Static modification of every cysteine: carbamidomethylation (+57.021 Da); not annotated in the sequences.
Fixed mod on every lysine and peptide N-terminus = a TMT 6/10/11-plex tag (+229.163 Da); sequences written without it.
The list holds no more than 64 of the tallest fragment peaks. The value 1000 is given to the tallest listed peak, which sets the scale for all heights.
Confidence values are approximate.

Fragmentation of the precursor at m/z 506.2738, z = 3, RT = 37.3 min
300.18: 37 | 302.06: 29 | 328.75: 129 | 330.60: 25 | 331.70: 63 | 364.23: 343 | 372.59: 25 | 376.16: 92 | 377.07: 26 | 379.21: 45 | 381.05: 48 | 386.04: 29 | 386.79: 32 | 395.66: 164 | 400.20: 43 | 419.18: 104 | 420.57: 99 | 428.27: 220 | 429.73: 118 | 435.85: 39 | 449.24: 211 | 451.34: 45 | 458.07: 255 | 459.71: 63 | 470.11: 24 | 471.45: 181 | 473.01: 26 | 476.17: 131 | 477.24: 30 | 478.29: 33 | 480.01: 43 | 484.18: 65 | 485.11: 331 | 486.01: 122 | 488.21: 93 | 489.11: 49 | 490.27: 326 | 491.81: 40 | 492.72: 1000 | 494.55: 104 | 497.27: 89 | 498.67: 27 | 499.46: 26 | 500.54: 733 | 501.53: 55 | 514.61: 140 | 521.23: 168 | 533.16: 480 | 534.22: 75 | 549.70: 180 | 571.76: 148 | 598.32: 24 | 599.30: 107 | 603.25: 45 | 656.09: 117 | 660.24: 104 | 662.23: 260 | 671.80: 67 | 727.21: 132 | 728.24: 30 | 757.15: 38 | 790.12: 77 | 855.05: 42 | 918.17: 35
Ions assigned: y3 +PFR (419.18); y4 +G (476.17); y5 +G (533.16); y6 +E (662.23); y6++ (331.70); y7++ +Q (395.66); y9++ +GA (459.71); b3 +QQI (599.30); b5 +GA (727.21); b5++ (364.23); b6++ +Q (428.27); b7++ +E (492.72); b8++ +G (521.23); b9++ +G (549.70); b10++ +P (598.32); b11++ +F (671.80); y4-H2O or a2 (458.07); precursor-H2O+++ (500.54); y4 isotope (477.24); y5 isotope (534.22); b5 isotope (728.24)
Assignment: QQIGAQEGGPFR
Confidence: very strong, 99%
Other possibilities: none close
Modified residues: only the fixed ones | Calculated monoisotopic mass: 1515.7997 Da | Share of listed intensity explained: 57% | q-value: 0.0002 | Protein's organism: Mus musculus | Residues whose order the peaks leave open: Q1-I3, G4-A5

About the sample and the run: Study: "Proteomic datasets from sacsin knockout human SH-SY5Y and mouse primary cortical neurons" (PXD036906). The sample was prepared from Mus musculus. Cleaved with trypsin. MS/MS fragmentation: CID. Fragment tolerance: 0.5 m/z.